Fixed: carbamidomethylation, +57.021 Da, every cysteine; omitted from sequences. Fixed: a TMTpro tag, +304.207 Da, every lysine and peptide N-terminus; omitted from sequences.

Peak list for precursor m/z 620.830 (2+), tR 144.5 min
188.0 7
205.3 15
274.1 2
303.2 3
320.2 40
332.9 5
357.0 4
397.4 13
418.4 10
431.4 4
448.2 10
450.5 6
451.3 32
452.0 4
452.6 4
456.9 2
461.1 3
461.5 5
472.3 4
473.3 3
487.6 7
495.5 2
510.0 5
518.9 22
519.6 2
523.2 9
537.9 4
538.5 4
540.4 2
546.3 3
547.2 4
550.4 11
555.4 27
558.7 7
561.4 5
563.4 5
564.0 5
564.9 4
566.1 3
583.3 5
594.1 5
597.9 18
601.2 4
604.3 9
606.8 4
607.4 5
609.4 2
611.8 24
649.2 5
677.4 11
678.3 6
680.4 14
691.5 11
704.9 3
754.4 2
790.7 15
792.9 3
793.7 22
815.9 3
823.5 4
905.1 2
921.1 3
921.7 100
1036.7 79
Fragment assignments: 205.3 -> y(1), 320.2 -> y(2), 448.2 -> y(3), 561.4 -> y(4), 823.5 -> y(6), 418.4 -> b(1), 680.4 -> b(3), 793.7 -> b(4), 921.7 -> b(5), 1036.7 -> b(6), 431.4 -> y(3)-NH3, 611.8 -> p-H2O++
Likeliest peptide: IFDLQDW [99%]
Chemical formula: C53[13C]7H86N10[15N]2O16
Calculated mass: 1239.6460 Da
Intensity explained: 49%
Backbone bonds with an ion: 5 of 6
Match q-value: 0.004
Protein: Succinate--CoA ligase [ADP-forming] subunit beta, mitochondrial (Sucla2, Q9Z2I9)
Residues: 288-294
Residues whose order the peaks leave open: F2-D3

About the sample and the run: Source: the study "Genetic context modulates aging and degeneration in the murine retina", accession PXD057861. Taxon: Mus musculus. Proteomics part of a multi-omics study of retinal aging across nine genetically diverse mouse strains (C57BL/6J, 129S1/SvImJ, NZO/HlLtJ, WSB/EiJ, CAST/EiJ, PWK/PhJ, NOD/ShiLtJ, A/J, BALB/cJ) at 4, 12 and 18+ months in both sexes. Retinal samples were randomized into TMTpro 16-plex multiplexes with a pooled carrier channel, so each run mixes strains and ages. The sample: material: retina; mixed conditions: nine mouse strains at 4, 12 and 18 months, both sexes, plus pooled carrier channel. Proteolysis: trypsin. Acquisition details: instrument Orbitrap Eclipse, fragmentation CID. MS2 resolution: low (0.5 m/z tolerance).